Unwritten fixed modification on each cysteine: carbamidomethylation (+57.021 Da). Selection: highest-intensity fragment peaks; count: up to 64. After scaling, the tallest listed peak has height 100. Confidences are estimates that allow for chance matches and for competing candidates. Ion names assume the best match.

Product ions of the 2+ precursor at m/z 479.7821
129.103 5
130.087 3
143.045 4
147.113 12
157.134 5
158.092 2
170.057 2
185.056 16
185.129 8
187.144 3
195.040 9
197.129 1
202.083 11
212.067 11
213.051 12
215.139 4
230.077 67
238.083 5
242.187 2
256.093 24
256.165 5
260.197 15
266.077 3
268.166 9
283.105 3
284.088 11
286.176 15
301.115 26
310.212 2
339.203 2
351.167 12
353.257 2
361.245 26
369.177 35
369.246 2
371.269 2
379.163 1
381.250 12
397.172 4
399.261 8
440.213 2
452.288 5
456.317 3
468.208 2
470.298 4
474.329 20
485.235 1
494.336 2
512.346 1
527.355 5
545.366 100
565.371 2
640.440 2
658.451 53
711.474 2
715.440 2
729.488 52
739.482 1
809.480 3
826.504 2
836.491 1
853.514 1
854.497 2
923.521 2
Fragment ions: y1 +K 147.113; y2 +L 260.197; y3 +T 361.245; y4 +L 474.329; y5 +A 545.366; y6 +L 658.451; y7 +A 729.488; b2 +DN 230.077; b3 +A 301.115; b5 +LA 485.235; y1-H2O 129.103; y1-NH3 130.087; y2-H2O 242.187; y4-H2O 456.317; y5-H2O 527.355; y6-H2O 640.440; y7-H2O 711.474; y8-NH3 826.504; b2-H2O 212.067; b2-NH3 213.051; b3-H2O 283.105; b3-NH3 284.088; b4-NH3 397.172; b5-NH3 468.208; a2 202.083; internal-AL-CO 157.134; internal-AL 185.129; internal-LT-CO 187.144; internal-LT-H2O 197.129; internal-LT 215.139; internal-ALA 256.165; internal-ALT-H2O 268.166; internal-ALT 286.176; internal-LALT 399.261
Peptide: DNALALTLK
Estimated confidence: very high
PTMs: none
Chemical formula: C42H75N11O14
Monoisotopic mass: 957.5495 Da
Error: +0.2 ppm
Explained intensity: 76%
Backbone bonds with an ion: 7 of 8

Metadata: Organisms in this study: Spodoptera frugiperda and Trichoplusia ni. Experimental condition: strain: High Five; material: cells; extract: tryptic peptides, high pH reversed-phase prefractionated; method: MaxQuant Andromeda peak list, HCD FTMS. The proteins were cleaved with trypsin. Fragment peaks have been charge-reduced to 1+ wherever their charge could be determined.